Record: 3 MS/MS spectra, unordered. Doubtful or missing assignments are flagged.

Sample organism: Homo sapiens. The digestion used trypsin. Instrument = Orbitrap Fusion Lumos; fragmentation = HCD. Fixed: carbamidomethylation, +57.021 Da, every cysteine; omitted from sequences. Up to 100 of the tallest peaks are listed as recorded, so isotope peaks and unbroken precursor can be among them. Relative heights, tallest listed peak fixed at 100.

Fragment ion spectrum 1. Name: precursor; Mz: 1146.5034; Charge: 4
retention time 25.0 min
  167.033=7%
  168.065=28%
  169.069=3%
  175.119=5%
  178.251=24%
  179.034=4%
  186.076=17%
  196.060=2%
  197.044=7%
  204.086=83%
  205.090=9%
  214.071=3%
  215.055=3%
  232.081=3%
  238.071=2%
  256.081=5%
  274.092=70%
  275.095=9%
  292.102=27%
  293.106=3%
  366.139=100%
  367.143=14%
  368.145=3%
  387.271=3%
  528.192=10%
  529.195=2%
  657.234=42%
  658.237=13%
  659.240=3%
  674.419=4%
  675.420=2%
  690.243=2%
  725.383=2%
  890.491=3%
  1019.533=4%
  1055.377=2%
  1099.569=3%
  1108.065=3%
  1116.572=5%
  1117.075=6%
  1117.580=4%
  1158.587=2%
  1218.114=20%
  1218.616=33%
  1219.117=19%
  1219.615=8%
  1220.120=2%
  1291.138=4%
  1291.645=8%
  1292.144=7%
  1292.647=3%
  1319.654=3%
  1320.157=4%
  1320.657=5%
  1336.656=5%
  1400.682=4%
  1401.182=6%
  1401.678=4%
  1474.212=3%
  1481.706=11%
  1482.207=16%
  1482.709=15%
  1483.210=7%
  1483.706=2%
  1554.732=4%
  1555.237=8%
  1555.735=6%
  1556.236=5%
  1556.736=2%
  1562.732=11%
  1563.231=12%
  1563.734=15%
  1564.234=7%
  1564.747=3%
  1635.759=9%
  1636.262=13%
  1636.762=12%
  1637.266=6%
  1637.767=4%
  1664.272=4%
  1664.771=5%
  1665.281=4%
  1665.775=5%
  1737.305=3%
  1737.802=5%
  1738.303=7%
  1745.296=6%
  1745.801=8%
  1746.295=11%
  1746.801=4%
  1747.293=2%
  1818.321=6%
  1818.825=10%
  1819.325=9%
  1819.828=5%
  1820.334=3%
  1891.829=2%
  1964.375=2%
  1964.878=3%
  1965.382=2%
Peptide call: LDAPTNLQFVN(HexNAc4Hex5Fuc1NeuAc2)ETDSTVLVR (good, 90%)
Modified residues: an N-glycan of composition HexNAc4Hex5Fuc1NeuAc2 on N11 | Error: +2.3 ppm | Bond coverage: 7 of 19 | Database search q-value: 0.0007 | Source protein: Fibronectin (FN1, P02751) | Protein positions: 997-1016 | Protein's organism: Homo sapiens | Order taken from the database: L1-L7, Q8-V10, T13-D14, S15-V17, L18-V19
Peak assignments:
HexNAc-2H2O oxonium	168.065
HexNAc-2H2O oxonium isotope	169.069
y1+	175.119
HexNAc-H2O oxonium	186.076
HexNAc oxonium	204.086
HexNAc oxonium isotope	205.090
NeuAc-H2O oxonium	274.092
NeuAc-H2O oxonium isotope	275.095
NeuAc oxonium	292.102
NeuAc oxonium isotope	293.106
HexHexNAc oxonium	366.139
HexHexNAc oxonium isotope	367.143
HexHexNAc oxonium 2nd isotope	368.145
y3+	387.271
Hex2HexNAc oxonium	528.192
Hex2HexNAc oxonium isotope	529.195
HexHexNAcNeuAc oxonium	657.234
HexHexNAcNeuAc oxonium isotope	658.237
HexHexNAcNeuAc oxonium 2nd isotope	659.240
y6+	674.419
y6+ isotope	675.420
b7+	725.383
y8+	890.491
y9+	1019.533
b10+	1099.569
Y1++	1218.114
Y1++ isotope	1218.616
Y1++ 2nd isotope	1219.117
Y1++ 3rd isotope	1219.615
Y1+Fuc++	1291.138
Y1+Fuc++ isotope	1291.645
Y1+Fuc++ 2nd isotope	1292.144
Y1+Fuc++ 3rd isotope	1292.647
Y2++	1319.654
Y2++ isotope	1320.157
Y2++ 2nd isotope	1320.657
Y3++	1400.682
Y3++ isotope	1401.182
Y3++ 2nd isotope	1401.678
Y4++	1481.706
Y4++ isotope	1482.207
Y4++ 2nd isotope	1482.709
Y4++ 3rd isotope	1483.210
Y5++	1562.732
Y5++ isotope	1563.231
Y5++ 2nd isotope	1563.734
Y5++ 3rd isotope	1564.234

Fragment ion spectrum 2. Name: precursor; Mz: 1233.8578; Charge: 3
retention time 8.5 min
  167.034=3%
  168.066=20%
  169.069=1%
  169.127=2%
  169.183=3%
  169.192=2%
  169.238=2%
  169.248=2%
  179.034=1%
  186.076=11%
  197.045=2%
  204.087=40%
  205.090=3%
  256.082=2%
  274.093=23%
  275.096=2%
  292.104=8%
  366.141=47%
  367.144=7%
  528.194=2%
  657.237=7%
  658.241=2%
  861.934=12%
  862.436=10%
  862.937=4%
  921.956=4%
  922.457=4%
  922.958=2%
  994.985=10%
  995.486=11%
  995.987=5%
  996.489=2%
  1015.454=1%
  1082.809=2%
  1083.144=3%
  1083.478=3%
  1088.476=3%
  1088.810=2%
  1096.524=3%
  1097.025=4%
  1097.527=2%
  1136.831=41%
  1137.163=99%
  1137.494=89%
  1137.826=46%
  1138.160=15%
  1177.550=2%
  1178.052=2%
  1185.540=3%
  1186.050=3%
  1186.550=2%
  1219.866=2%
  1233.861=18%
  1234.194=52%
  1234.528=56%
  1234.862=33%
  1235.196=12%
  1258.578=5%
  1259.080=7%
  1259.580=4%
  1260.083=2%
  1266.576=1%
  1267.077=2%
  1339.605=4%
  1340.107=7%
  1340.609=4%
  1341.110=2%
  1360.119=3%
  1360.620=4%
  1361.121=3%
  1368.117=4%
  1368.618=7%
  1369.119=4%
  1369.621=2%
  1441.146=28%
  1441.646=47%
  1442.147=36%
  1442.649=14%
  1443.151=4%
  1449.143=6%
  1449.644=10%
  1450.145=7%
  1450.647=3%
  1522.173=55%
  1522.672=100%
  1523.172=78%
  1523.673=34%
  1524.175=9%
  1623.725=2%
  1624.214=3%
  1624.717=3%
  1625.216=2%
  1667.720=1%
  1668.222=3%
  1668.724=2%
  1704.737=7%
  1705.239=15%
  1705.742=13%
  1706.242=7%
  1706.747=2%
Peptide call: unassigned

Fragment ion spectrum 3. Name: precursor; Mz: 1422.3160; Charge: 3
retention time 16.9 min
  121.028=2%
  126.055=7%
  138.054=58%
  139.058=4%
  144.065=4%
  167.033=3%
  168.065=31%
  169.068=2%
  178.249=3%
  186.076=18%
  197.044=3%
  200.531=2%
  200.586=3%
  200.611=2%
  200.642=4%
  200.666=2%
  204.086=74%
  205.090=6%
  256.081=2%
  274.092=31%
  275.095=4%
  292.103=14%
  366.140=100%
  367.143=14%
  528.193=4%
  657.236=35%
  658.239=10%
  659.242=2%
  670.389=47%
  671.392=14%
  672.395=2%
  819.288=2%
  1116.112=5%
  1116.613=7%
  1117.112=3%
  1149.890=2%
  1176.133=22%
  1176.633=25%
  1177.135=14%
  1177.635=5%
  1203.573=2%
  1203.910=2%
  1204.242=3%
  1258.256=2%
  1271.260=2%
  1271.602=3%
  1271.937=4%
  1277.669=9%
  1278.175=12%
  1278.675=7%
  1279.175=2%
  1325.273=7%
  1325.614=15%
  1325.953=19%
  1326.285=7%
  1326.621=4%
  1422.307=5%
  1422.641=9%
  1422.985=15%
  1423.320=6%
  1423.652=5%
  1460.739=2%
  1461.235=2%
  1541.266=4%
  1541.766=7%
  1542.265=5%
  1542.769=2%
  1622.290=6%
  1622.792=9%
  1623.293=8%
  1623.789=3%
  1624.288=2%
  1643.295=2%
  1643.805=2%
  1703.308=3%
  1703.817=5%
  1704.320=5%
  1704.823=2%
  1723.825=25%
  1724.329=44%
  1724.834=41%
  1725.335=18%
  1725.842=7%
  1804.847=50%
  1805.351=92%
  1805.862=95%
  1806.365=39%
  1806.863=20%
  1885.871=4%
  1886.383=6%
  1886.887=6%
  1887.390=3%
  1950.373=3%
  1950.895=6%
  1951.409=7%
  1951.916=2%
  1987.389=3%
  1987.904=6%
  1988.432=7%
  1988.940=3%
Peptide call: IIVPLNNREN(HexNAc5Hex5NeuAc1)ISDPTSPLR (good, 90%)
Modified residues: an N-glycan of composition HexNAc5Hex5NeuAc1 on N10 | Error: -0.0 ppm | Bond coverage: 1 of 18 | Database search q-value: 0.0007 | Source protein: Immunoglobulin J chain (JCHAIN, P01591) | Protein positions: 62-80 | Protein's organism: Homo sapiens | Order taken from the database: I1-D13, P14-R19
Peak assignments:
HexNAc fragment oxonium	138.054
HexNAc fragment oxonium isotope	139.058
HexNAc fragment oxonium	144.065
HexNAc-2H2O oxonium	168.065
HexNAc-2H2O oxonium isotope	169.068
HexNAc-H2O oxonium	186.076
HexNAc oxonium	204.086
HexNAc oxonium isotope	205.090
NeuAc-H2O oxonium	274.092
NeuAc-H2O oxonium isotope	275.095
NeuAc oxonium	292.103
HexHexNAc oxonium	366.140
HexHexNAc oxonium isotope	367.143
Hex2HexNAc oxonium	528.193
HexHexNAcNeuAc oxonium	657.236
HexHexNAcNeuAc oxonium isotope	658.239
HexHexNAcNeuAc oxonium 2nd isotope	659.242
y6+	670.389
y6+ isotope	671.392
y6+ 2nd isotope	672.395
Y1++	1176.133
Y1++ isotope	1176.633
Y1++ 2nd isotope	1177.135
Y1++ 3rd isotope	1177.635
Y2++	1277.669
Y2++ isotope	1278.175
Y2++ 2nd isotope	1278.675
Y2++ 3rd isotope	1279.175
precursor+++	1422.307
precursor+++ isotope	1422.641
precursor+++ 2nd isotope	1422.985
precursor+++ 3rd isotope	1423.320